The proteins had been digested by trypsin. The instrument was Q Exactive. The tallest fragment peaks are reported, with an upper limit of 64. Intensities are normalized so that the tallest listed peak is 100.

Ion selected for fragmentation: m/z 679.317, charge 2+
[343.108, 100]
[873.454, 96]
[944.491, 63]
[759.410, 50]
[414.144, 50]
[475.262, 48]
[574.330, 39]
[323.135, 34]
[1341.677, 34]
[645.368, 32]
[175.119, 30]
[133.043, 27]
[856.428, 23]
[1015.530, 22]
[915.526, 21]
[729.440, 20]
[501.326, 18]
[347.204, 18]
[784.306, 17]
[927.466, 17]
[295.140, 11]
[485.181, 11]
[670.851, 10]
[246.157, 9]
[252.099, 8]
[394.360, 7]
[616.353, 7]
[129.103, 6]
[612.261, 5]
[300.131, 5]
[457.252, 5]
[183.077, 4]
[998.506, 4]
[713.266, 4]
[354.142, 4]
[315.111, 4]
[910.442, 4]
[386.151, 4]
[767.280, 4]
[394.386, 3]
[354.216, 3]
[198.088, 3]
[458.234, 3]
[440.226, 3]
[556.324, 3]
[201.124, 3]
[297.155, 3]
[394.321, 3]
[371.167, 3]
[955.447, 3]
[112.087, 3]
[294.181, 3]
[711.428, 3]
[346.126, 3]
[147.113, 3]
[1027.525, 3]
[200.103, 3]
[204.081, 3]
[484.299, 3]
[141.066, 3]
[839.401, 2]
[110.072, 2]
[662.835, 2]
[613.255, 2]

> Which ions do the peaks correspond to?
[(112.09, "imm(R-NH3)"), (133.04, "imm(C(cam))"), (175.12, "y1"), (183.08, "b2"), (246.16, "y2"), (300.13, "internal ANN"), (315.11, "a3"), (343.11, "b3"), (347.20, "y3"), (371.17, "internal AANN"), (386.15, "a4"), (414.14, "b4"), (457.25, "y4-H2O"), (458.23, "y4-NH3"), (475.26, "y4"), (485.18, "b5"), (556.32, "y5-H2O"), (574.33, "y5"), (645.37, "y6"), (713.27, "b7"), (759.41, "y7"), (767.28, "b8-NH3"), (784.31, "b8"), (856.43, "y8-NH3"), (873.45, "y8"), (927.47, "y9-NH3"), (944.49, "y9"), (998.51, "y10-NH3"), (1015.53, "y10")]

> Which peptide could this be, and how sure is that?
[Gln->pyro-Glu]-QAC[Carbamidomethyl]AANNAVQTAR 99%

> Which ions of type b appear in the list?
b2, b3, b4, b5, b7 and b8.

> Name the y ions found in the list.
y1, y2, y3, y4, y5, y6, y7, y8, y9 and y10.

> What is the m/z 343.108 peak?
It is b3 at m/z 343.108: the first 3 residues (QAC), charge 1+.

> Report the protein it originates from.
Phosphoglucomutase (FUT82_03595, A0AAE6IRY7, Treponema phagedenis), residues 167 to 179 (other genes whose proteins hold it: 1).